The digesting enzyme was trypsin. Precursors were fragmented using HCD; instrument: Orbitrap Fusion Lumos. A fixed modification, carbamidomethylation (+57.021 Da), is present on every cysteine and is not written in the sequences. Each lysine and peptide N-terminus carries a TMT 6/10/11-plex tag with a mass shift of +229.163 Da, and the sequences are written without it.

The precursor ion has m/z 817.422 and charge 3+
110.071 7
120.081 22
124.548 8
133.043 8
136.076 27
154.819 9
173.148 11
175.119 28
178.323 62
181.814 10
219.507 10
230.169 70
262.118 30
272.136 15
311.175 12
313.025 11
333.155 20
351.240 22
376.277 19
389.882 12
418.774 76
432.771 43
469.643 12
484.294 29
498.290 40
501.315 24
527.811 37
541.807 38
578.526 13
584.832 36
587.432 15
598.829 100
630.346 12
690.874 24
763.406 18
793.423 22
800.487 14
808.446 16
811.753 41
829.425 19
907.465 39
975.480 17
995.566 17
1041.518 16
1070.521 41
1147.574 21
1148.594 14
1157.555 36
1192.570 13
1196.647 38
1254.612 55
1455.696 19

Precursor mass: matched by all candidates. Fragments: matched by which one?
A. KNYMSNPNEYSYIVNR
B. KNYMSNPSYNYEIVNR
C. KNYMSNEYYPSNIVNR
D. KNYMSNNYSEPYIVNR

B
Ion types: b and y; matched: 14 for A, 19 for B, 13 for C and 13 for D.

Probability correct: 99%
What each peak is:
175.119,y1
501.315,y4
793.423,y6
907.465,y7
1070.521,y8
1157.555,y9
1254.612,y10
1455.696,y12
587.432,b1
351.240,b2(2+)
432.771,b3(2+)
995.566,b4
498.290,b4(2+)
541.807,b5(2+)
1196.647,b6
598.829,b6(2+)
690.874,b8(2+)
829.425,b10(2+)
975.480,b12(2+)
272.136,y2-NH3
484.294,y4-NH3
763.406,b9-H2O(2+)
811.753,precursor-NH3(3+)
136.076,Y immonium
230.169,whole tag